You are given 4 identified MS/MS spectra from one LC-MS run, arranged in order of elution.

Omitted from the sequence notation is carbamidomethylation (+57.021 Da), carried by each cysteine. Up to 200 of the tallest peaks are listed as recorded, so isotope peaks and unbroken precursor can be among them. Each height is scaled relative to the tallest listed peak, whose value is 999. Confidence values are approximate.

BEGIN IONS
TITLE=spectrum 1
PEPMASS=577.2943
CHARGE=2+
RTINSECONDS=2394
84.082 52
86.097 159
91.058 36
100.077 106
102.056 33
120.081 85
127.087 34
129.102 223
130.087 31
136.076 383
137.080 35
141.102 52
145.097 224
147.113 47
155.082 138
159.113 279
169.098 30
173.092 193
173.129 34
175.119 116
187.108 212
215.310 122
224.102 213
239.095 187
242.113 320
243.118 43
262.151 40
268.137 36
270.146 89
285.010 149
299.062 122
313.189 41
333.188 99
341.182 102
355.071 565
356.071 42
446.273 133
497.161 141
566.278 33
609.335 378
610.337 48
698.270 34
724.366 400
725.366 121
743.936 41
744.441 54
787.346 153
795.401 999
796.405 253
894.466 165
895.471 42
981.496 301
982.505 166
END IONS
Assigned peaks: 86.097: imm L/I; 136.076: imm Y; 137.080: imm Y M+1; 145.097: a2; 155.082: b2-H2O; 159.113: internal SV-CO; 169.098: internal SV-H2O; 173.092: b2; 175.119: y1; 187.108: internal SV; 242.113: b3-H2O; 243.118: b3-H2O M+1; 262.151: y2; 333.188: y3; 341.182: b4-H2O; 446.273: y4; 609.335: y5; 610.337: y5 M+1; 724.366: y6; 725.366: y6 M+1; 795.401: y7; 796.405: y7 M+1; 894.466: y8; 895.471: y8 M+1; 981.496: y9; 982.505: y9 M+1
Proposed peptide: ATSVADYLASR
P(correct): 99%

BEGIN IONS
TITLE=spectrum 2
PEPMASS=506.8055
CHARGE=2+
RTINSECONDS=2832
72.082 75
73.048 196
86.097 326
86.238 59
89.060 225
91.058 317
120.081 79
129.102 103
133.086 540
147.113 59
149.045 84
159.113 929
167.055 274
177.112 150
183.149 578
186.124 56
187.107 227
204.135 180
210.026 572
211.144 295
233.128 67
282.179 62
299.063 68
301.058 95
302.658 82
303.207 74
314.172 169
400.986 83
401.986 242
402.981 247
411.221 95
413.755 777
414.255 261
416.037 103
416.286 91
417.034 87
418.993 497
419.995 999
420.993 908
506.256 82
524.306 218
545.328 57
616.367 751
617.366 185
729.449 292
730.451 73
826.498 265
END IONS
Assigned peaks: 72.082: imm V; 86.097: imm L/I; 129.102: y1-H2O; 147.113: y1; 159.113: a2; 186.124: y2-H2O; 187.107: b2; 204.135: y2; 282.179: internal PLA; 303.207: y3; 314.172: internal LAE; 411.221: internal PLAE; 413.755: y8(2+); 414.255: y8(2+) M+1; 416.286: y4; 524.306: internal PLAEL; 545.328: y5; 616.367: y6; 617.366: y6 M+1; 729.449: y7; 730.451: y7 M+1; 826.498: y8
Proposed peptide: SVPLAELVGK
P(correct): 99%

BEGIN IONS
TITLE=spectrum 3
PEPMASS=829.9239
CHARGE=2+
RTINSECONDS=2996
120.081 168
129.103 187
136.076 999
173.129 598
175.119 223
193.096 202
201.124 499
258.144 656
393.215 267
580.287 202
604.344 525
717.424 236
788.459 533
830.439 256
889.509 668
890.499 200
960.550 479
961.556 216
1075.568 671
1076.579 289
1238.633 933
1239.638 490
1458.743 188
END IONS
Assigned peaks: 136.076: imm Y; 173.129: a2; 175.119: y1; 201.124: b2; 258.144: b3; 604.344: y5; 717.424: y6; 788.459: y7; 889.509: y8; 960.550: y9; 961.556: y9 M+1; 1075.568: y10; 1076.579: y10 M+1; 1238.633: y11; 1239.638: y11 M+1; 1458.743: y13
Proposed peptide: SLGYYDATAISTLQR
P(correct): 99%

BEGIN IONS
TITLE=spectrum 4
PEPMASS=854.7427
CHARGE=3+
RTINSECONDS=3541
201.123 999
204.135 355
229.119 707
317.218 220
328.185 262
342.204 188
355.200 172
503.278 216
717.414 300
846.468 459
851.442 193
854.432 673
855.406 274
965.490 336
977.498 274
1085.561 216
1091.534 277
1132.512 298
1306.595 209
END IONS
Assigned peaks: 201.123: a2; 204.135: y2; 229.119: b2; 317.218: y3; 328.185: b3; 503.278: y5; 717.414: y7; 846.468: y8; 851.442: b7; 977.498: y9; 1091.534: y10; 1306.595: b12-H2O
Proposed peptide: DLVICHLDEGATFNMELTADIGK
P(correct): 90%

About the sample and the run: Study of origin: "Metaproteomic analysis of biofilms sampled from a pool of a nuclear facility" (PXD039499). Sample details: organism: biofilm bacterial community (Sphingomonas, Caulobacter, Acidovorax); material: biofilm scraped from pool wall; setting: storage pool for radioactive materials in a nuclear facility. Protein cleavage by trypsin. Instrument of acquisition: Q Exactive HF.